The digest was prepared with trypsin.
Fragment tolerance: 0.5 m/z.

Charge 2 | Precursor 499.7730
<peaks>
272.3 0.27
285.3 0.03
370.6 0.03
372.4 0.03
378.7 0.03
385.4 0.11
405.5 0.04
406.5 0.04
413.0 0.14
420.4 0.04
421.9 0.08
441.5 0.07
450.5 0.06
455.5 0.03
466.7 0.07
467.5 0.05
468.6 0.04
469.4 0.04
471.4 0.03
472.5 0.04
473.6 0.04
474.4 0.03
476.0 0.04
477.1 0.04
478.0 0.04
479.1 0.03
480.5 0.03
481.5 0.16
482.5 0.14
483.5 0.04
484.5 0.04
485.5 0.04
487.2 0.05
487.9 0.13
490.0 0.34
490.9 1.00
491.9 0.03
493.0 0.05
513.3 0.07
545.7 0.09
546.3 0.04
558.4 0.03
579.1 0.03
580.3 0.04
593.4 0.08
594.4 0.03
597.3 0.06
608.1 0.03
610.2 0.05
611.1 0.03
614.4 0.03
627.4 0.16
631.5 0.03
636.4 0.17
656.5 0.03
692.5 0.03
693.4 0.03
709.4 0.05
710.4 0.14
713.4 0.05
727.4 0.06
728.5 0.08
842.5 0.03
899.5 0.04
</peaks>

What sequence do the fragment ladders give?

The neutral mass is 997.531 Da for the 2+ precursor at m/z 499.7730.

From a start of water plus a proton (19.018), the y ions read from the C-terminal end:
y2 272.3: +253.3 = a gap, perhaps P + R
y3 385.4: +113.1 = L/I
y4 513.3: +127.9 = K/Q
y5 627.4: +114.1 = N
y6 728.5: +101.1 = T
y7 842.5: +114.0 = N
y8 899.5: +57.0 = G
Difference between MH+ and the last y ion: 99.0 = V

Series: b; read from: N-terminus; start: a proton (1.007):
b 372.4: +371.4 = a gap, left open
b 614.4: +242.0 = a gap, perhaps E + L/I, or K/Q + N
b 727.4: +113.0 = L/I
The whole peptide (MH+ - H2O) lies 253.1 above the last b ion, matching a gap, perhaps P + R

The steps fix VGNTN(K/Q)L<gap 253.3>, where a mass stands for residues that they leave open. L = Leu or Ile.

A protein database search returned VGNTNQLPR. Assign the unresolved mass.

253.3 = PR (calculated 253.154)
Calculated mass 997.530 Da; observed 997.531 Da.

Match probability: 99%
Fragment ions: y2 (272.3); b4 (372.4); y3 (385.4); y7-H2O^2 (413.0); y7^2 (421.9); p-H2O^2 (490.9); y4 (513.3); b6-NH3 (597.3); b6 (614.4); y5 (627.4); b7-H2O (709.4); b7-NH3 or y6-H2O (710.4); b7 (727.4); y6 (728.5); y7 (842.5); y8 (899.5)